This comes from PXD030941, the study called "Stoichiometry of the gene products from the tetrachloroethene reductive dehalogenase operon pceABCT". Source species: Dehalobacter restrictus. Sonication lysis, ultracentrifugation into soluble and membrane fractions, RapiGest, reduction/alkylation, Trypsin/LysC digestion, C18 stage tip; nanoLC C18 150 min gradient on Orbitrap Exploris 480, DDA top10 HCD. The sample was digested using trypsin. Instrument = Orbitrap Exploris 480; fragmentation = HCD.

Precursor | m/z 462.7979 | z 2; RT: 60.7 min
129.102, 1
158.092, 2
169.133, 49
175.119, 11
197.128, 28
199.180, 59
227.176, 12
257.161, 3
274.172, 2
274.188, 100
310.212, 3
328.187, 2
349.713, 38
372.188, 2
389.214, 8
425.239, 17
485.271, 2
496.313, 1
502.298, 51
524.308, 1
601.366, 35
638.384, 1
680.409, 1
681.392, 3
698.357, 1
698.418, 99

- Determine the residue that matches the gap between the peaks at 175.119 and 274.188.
  The peaks are 99.069 apart, matching valine (V) with residue mass 99.068.

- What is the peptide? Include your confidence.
  #1 IIPVIDVR	0.99

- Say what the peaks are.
  175.119	y1 +R
274.188	y2 +V
389.214	y3 +D
502.298	y4 +I
601.366	y5 +V
698.418	y6 +P
349.713	y6^2+
227.176	b2 +II
158.092	y1-17
257.161	y2-17
372.188	y3-17
485.271	y4-17
680.409	y6-18
681.392	y6-17
199.180	a2
169.133	int(PV-28)
197.128	int(PV)
310.212	int(IPV)
328.187	int(VID)
425.239	int(PVID)
524.308	int(PVIDV)

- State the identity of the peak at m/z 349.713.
  That peak, m/z 349.713, is y6^2+: the last 6 residues (PVIDVR), charge 2+.

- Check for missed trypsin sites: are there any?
  None.

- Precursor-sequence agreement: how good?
  The calculated m/z equals 462.7975; accordingly, the error equals +0.9 ppm.